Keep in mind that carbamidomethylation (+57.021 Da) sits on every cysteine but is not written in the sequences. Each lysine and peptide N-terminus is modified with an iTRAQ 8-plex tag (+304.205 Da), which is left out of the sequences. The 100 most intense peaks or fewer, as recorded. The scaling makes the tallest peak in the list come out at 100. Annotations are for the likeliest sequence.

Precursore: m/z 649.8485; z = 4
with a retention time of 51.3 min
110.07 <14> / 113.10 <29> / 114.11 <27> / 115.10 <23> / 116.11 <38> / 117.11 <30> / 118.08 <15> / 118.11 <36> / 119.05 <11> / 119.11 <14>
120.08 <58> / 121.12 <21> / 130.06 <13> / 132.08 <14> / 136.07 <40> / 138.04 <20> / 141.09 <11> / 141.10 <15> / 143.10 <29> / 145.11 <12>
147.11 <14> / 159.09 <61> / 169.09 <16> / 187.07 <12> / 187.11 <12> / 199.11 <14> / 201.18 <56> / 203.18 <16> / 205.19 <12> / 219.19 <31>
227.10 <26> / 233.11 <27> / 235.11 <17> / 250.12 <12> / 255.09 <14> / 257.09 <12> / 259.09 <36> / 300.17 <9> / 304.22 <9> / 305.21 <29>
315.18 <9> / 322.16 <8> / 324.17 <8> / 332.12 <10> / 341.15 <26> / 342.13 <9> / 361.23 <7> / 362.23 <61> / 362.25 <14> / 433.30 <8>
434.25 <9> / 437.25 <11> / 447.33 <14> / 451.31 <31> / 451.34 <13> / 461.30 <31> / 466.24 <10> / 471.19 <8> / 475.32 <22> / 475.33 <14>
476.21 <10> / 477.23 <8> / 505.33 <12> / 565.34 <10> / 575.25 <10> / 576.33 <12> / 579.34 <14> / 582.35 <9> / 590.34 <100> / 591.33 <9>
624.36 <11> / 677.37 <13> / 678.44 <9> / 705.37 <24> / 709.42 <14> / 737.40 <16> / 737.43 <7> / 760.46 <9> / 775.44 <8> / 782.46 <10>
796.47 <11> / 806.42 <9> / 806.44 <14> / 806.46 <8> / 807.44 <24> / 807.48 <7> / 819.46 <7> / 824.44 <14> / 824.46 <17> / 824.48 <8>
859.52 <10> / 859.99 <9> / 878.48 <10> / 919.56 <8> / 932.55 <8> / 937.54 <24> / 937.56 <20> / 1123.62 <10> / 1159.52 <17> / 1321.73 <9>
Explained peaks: 233.11: y2+; 362.23: b1+; 475.32: b2+; 590.34: b3+; 737.40: b4+; 824.44: b5+; 937.54: b6+; 1123.62: b7+; 859.99: b9++; 806.44: b5-H2O+; 709.42: a4+; 341.15: int. PEN; 575.25: int. PENYA; 136.07: immonium Y; 159.09: immonium W; 305.21: whole tag; 113.10: tag reporter; 114.11: tag reporter; 115.10: tag reporter; 116.11: tag reporter; 117.11: tag reporter; 118.11: tag reporter; 119.11: tag reporter; 121.12: tag reporter
First choice: GIDFSLWYKPENYAADV, 99%
Precursor mass error: +6.9 ppm
Matched intensity: 39%
Bonds covered: 9 of 16
Order not shown by the fragments: Y8-K9, P10-A15, D16-V17

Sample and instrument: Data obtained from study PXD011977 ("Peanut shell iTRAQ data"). The biological source of the sample is Arachis hypogaea. Sample conditions: run type: fraction series; material: shell; extract: high-pH reversed-phase peptide fraction; itraq channels: mixed treatment conditions. The digestion used trypsin. Mass spectrometer used: TripleTOF 5600.